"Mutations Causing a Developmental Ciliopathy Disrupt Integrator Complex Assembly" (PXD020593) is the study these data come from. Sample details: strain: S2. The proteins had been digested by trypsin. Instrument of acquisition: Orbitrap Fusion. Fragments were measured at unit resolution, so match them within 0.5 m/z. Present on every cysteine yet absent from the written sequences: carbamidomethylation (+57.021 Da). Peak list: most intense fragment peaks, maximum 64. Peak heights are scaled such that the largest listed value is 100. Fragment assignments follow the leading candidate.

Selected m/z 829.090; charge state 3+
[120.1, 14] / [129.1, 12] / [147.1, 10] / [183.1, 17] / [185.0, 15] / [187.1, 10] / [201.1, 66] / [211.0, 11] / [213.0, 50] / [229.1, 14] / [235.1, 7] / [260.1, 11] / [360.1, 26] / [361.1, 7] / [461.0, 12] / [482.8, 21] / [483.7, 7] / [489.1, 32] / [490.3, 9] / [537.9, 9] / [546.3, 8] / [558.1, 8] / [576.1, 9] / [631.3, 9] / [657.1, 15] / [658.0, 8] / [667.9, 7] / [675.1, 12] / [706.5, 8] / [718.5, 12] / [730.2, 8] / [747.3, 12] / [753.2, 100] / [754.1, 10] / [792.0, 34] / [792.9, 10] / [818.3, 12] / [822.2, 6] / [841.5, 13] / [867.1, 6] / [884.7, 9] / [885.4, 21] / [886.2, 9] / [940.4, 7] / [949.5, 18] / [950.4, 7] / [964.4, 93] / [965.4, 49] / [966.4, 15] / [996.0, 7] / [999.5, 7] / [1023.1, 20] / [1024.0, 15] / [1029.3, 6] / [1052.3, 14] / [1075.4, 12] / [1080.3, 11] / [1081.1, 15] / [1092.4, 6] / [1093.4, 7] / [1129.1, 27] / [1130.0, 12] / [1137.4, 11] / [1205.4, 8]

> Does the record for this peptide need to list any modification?
No, there is none to report.

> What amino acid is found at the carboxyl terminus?
Residue: lysine (K).

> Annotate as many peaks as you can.
147.1 y1, 260.1 y2, 187.1 y3(2+), 631.3 y5, 730.2 y6, 964.4 y8, 482.8 y8(2+), 1092.4 y9, 667.9 y11(2+), 718.5 y12(2+), 792.0 y13(2+), 841.5 y14(2+), 949.5 y16(2+), 1023.1 y17(2+), 1129.1 y19(2+), 753.2 y19(3+), 229.1 b2, 129.1 y1-H2O, 201.1 a2, 885.4 b8-H2O or y15(2+), 120.1 Imm-F, 965.4 y8 isotope

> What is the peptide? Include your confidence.
EVPDFESVFTELQPHVEELLK [0.99]

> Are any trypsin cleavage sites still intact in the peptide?
There are none.